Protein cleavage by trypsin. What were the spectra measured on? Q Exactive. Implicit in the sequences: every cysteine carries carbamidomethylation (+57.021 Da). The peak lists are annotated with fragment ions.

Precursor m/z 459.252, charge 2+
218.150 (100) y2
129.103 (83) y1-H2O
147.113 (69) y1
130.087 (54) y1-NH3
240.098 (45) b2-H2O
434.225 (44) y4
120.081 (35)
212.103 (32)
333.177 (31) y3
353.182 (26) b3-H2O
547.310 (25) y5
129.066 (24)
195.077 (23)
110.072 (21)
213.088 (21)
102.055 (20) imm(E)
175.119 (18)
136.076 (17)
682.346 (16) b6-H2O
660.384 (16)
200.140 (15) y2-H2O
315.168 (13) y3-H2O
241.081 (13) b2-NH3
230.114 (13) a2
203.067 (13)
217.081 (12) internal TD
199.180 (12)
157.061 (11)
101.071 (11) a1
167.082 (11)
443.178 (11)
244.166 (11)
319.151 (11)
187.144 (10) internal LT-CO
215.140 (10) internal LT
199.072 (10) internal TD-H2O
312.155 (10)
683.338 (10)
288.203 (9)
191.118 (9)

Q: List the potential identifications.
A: QELLTDAK
Conf.: 0.99

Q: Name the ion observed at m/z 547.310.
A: m/z: 547.310 | Ion: y5 | Description: the last 5 residues (LTDAK), charge 1+

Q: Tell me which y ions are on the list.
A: y1, y2, y3, y4 and y5.